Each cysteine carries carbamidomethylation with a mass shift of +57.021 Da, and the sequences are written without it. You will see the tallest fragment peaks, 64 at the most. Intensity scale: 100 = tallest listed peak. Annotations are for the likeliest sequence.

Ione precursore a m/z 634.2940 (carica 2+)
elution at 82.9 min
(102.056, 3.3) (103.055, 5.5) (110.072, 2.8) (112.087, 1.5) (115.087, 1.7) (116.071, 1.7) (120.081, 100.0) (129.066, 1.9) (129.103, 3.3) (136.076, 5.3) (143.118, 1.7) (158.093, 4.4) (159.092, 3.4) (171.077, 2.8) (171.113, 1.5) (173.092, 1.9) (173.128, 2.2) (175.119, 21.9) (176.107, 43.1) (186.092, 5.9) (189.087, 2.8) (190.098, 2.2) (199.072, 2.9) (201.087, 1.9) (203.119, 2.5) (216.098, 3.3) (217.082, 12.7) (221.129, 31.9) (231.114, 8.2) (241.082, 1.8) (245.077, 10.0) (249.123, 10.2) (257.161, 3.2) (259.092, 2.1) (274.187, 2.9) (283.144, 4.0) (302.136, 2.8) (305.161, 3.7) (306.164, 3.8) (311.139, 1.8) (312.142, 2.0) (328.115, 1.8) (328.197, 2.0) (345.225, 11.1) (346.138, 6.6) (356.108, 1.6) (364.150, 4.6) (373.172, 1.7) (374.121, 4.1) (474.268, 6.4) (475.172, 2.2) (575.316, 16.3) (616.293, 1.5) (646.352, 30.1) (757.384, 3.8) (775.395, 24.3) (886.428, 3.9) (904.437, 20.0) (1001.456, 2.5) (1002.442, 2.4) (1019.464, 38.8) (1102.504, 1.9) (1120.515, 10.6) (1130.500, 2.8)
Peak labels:
  102.056 immonium E
  112.087 immonium R-NH3
  120.081 immonium F
  143.118 internal-AV-CO
  158.093 y1-NH3
  171.113 internal-AV
  173.092 internal-AT
  175.119 y1
  189.087 internal-TD-CO
  199.072 internal-TD-H2O
  201.087 internal-EA
  217.082 internal-TD
  221.129 a2
  231.114 b2-H2O
  241.082 internal-EE-H2O
  245.077 internal-DE
  249.123 b2
  257.161 y2-NH3
  259.092 internal-EE
  274.187 y2
  302.136 internal-EAT
  328.197 y3-NH3
  345.225 y3
  346.138 b3-H2O
  356.108 internal-DEE-H2O
  364.150 b3
  373.172 internal-ATEA
  374.121 internal-DEE
  474.268 y4
  575.316 y5
  646.352 y6
  757.384 y7-H2O
  775.395 y7
  886.428 y8-H2O
  904.437 y8
  1001.456 y9-H2O
  1002.442 y9-NH3
  1019.464 y9
  1102.504 y10-H2O
  1120.515 y10
Leading candidate: FTDEEATEAVR
Conf.: 99%
Precursor error: +0.5 ppm
Matched intensity: 79%
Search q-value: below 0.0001
Protein: Outer membrane protein assembly factor BamA (bamA, A0ABR4RKG8)
Neutral mass: 1266.573 Da
Order not shown by the fragments: none

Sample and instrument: Source organism: Bordetella bronchiseptica. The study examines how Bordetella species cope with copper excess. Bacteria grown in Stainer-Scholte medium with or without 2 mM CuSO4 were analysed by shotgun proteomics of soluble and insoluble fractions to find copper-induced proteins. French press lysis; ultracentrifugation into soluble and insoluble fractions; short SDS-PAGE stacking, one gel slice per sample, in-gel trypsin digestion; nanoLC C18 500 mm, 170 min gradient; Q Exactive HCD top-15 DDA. Sample conditions: material: cells; medium: Stainer-Scholte medium. Proteins were digested with trypsin. Data acquired on Q Exactive.